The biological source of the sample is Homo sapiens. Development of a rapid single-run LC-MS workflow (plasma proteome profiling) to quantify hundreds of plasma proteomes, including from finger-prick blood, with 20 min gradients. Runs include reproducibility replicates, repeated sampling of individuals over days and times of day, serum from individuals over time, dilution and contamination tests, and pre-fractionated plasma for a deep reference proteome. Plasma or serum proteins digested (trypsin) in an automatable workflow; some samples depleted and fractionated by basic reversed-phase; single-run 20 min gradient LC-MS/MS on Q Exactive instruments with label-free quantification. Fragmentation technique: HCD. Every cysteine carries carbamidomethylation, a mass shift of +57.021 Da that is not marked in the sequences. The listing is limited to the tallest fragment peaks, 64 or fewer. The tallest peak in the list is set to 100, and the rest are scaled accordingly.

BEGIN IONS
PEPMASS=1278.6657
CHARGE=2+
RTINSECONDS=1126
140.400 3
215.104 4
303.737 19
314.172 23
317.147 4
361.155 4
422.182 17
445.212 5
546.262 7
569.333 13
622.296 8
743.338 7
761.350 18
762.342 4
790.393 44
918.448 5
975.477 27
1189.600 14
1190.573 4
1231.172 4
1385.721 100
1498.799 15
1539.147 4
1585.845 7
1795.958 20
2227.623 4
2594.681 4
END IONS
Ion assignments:
y3 +SCR	422.18
y5 +SI	622.30
y7 +PA	790.39
y8 +Q	918.45
y9 +G	975.48
y11 +TL	1189.60
y13 +PV	1385.72
y14 +L	1498.80
y15 +S	1585.85
y17 +PL	1795.96
b2 +DV	215.10
b3 +V	314.17
b4 +M	445.21
b5 +T	546.26
b7 +QS	761.35
b7-18	743.34
internal TQS	317.15
internal MTQ	361.16
Leading candidate: DVVMTQSPLSLPVTLGQPASISCR [99%]
Modifications: only the fixed ones | Chemical formula: C109H186N30O36S2 | Precursor error: +3.2 ppm | Stretches of unproven order: D1-V2, Q6-S7, P8-L9, P12-V13, T14-L15, P18-A19, S20-I21, S22-R24